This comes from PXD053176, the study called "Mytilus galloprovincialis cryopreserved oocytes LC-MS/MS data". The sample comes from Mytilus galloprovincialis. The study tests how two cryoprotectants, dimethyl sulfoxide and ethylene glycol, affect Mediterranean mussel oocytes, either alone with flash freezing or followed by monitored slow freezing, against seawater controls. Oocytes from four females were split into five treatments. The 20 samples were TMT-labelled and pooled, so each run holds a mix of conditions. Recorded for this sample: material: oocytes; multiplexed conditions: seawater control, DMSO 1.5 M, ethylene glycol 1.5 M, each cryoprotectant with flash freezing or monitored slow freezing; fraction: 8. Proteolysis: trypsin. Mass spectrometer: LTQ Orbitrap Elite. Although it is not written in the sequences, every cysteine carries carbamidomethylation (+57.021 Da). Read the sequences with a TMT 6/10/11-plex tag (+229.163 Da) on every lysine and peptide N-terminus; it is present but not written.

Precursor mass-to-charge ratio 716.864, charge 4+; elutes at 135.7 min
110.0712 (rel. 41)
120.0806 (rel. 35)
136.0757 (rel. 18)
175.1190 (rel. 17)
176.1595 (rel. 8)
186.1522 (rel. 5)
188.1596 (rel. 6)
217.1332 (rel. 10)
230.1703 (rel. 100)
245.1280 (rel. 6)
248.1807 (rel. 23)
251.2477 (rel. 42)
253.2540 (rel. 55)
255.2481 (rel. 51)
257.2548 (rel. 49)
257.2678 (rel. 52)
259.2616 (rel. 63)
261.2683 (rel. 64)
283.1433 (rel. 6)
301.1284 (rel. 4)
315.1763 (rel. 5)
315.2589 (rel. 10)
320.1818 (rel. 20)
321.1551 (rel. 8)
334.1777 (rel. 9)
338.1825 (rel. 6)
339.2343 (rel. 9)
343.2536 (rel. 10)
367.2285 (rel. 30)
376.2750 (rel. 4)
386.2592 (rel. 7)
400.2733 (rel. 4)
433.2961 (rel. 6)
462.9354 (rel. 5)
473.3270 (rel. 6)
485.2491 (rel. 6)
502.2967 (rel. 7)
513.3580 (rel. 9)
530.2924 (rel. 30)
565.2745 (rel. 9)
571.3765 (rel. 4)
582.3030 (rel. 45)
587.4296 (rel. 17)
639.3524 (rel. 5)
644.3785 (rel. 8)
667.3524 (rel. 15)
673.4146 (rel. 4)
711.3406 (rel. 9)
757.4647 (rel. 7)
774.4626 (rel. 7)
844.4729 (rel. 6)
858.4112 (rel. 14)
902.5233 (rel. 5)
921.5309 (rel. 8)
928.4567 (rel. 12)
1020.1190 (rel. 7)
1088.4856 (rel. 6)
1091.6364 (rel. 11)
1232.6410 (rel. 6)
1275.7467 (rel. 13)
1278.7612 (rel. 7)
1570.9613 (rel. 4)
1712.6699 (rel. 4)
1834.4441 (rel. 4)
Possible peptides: {"HYHFNVKYVMNDFEPFYR": 0.99}
Modifications: only the fixed ones
Bonds covered: 10 of 17
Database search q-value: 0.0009
Organism: Mytilus galloprovincialis
Residues the ladder does not order: F4-N5, V6-D12
Peak labels: 110.0712 -> immonium H, 120.0806 -> immonium F, 136.0757 -> immonium Y, 175.1190 -> y1+, 230.1703 -> intact tag, 283.1433 -> y4-NH3++, 321.1551 -> y2-NH3+, 334.1777 -> b3++, 338.1825 -> y2+, 339.2343 -> a1+, 367.2285 -> b1+, 485.2491 -> y3+, 502.2967 -> a2+, 530.2924 -> b2+, 565.2745 -> y4-NH3+, 571.3765 -> int. NVK, 582.3030 -> y4+, 639.3524 -> a3+, 667.3524 -> b3+, 711.3406 -> y5+, 858.4112 -> y6+, 928.4567 -> b5+